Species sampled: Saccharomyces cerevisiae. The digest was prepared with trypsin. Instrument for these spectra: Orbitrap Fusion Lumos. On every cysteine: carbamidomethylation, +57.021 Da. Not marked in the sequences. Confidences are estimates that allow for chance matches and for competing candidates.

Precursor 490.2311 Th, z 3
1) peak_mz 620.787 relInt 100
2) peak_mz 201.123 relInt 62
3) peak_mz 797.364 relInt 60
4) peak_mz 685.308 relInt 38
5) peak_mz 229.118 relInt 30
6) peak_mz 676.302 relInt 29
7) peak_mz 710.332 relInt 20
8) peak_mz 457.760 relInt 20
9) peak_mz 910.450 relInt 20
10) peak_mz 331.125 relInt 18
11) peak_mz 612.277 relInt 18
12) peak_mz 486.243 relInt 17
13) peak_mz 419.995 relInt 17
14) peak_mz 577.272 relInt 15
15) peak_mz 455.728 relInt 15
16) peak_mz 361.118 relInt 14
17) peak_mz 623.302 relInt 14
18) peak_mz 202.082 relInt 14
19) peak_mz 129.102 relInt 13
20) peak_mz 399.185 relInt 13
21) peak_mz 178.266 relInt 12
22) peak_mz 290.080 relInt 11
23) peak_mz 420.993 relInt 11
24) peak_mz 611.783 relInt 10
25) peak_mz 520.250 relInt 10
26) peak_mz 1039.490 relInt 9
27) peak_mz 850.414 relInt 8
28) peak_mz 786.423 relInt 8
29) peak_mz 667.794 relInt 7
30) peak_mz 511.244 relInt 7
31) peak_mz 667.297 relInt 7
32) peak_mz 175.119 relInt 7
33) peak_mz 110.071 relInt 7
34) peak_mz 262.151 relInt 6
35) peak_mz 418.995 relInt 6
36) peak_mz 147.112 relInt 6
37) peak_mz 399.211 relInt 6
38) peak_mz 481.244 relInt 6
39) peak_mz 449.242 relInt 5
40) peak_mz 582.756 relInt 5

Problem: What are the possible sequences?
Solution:
- VESNELSSHSHSR (99%)

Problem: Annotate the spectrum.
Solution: y_1 = 175.119 | y_2 = 262.151 | y_3 = 399.211 | y_4 = 486.243 | y_5 = 623.302 | y_6 = 710.332 | y_7 = 797.364 | y_7²⁺ = 399.185 | y_8 = 910.450 | y_8²⁺ = 455.728 | y_9 = 1039.490 | y_9²⁺ = 520.250 | y_10²⁺ = 577.272 | y_11²⁺ = 620.787 | y_12²⁺ = 685.308 | b_2 = 229.118 | y_9-H2O²⁺ = 511.244 | y_11-H2O²⁺ = 611.783 | y_11-NH3²⁺ = 612.277 | y_12-H2O²⁺ = 676.302 | a_2 = 201.123 | internal-SN = 202.082 | internal-ESN = 331.125 | imm(H) = 110.071

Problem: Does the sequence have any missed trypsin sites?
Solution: Zero missed sites.

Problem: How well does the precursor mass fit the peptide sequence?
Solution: Calculation gives m/z 490.2307, hence an error of +0.8 ppm.